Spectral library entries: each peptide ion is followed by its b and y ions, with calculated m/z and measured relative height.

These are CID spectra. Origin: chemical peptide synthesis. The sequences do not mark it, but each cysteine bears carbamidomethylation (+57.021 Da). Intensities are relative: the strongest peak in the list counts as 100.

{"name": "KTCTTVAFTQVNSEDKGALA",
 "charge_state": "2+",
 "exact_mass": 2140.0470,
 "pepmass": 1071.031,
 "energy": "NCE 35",
 "peaks": [[459.293, 11, "y5"], [491.228, 4, "b4"], [566.286, 4, "y11++"], [569.782, 6, "b10++"], [574.320, 11, "y6"], [592.276, 4, "b5"], [616.810, 28, "y12++"], [619.316, 4, "b11++"], [676.337, 4, "b12++"], [690.344, 4, "y13++"], [691.344, 17, "b6"], [703.362, 4, "y7"], [725.862, 11, "y14++"], [762.381, 13, "b7"], [775.396, 6, "y15++"], [784.375, 9, "b14++"], [790.394, 11, "y8"], [825.920, 13, "y16++"], [841.888, 15, "b15++"], [876.444, 9, "y17++"], [904.437, 17, "y9"], [909.450, 21, "b8"], [934.446, 13, "b17++"], [956.459, 11, "y18++"], [969.965, 26, "b18++"], [1003.505, 17, "y10"], [1006.983, 55, "y19++"], [1010.498, 17, "b9"], [1026.507, 100, "b19++"], [1131.564, 11, "y11"], [1138.556, 9, "b10"], [1232.612, 21, "y12"], [1237.625, 23, "b11"], [1351.667, 9, "b12"], [1379.680, 15, "y13"], [1438.699, 4, "b13"], [1450.717, 30, "y14"], [1549.786, 4, "y15"], [1567.742, 6, "b14"], [1650.833, 4, "y16"], [1682.769, 6, "b15"], [1751.881, 4, "y17"]]}

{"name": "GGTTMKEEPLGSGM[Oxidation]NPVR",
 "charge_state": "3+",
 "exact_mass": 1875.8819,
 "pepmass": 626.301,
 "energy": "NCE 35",
 "peaks": [[317.146, 4, "b4"], [345.174, 6, "y6++"], [353.165, 2, "b7++"], [371.240, 17, "y3"], [388.690, 13, "y7++"], [417.200, 31, "y8++"], [417.687, 7, "b8++"], [448.186, 7, "b5"], [466.213, 19, "b9++"], [473.742, 4, "y9++"], [485.283, 20, "y4"], [522.269, 100, "y10++"], [551.266, 31, "b11++"], [576.281, 17, "b6"], [586.790, 9, "y11++"], [594.782, 46, "b12++"], [632.318, 7, "y5"], [651.311, 2, "y12++"], [689.340, 33, "y6"], [696.810, 15, "b14++"], [705.324, 4, "b7"], [715.359, 7, "y13++"], [753.832, 13, "b15++"], [776.372, 26, "y7"], [780.879, 17, "y14++"], [802.358, 6, "b16++"], [831.403, 15, "y15++"], [833.393, 72, "y8"], [834.366, 54, "b8"], [851.892, 13, "b17++"], [881.927, 4, "y16++"], [946.477, 6, "y9"], [1043.530, 2, "y10"], [1044.503, 24, "b10"], [1101.525, 6, "b11"]]}

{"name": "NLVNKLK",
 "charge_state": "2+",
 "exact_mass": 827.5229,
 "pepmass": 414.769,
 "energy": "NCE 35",
 "peaks": [[147.113, 5, "y1"], [228.134, 25, "b2"], [260.197, 3, "y2"], [301.205, 2, "y5++"], [327.203, 17, "b3"], [357.747, 14, "y6++"], [388.292, 4, "y3"], [502.335, 32, "y4"], [569.341, 2, "b5"], [601.403, 100, "y5"], [682.425, 10, "b6"], [714.487, 3, "y6"]]}

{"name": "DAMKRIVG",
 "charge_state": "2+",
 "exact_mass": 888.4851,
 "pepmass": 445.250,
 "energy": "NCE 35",
 "peaks": [[175.108, 6, "y2"], [187.071, 10, "b2"], [286.698, 4, "y5++"], [301.658, 3, "b5++"], [318.112, 3, "b3"], [352.218, 51, "y6++"], [358.200, 7, "b6++"], [387.736, 100, "y7++"], [407.734, 22, "b7++"], [572.388, 39, "y5"], [602.308, 4, "b5"], [703.428, 16, "y6"], [715.392, 5, "b6"]]}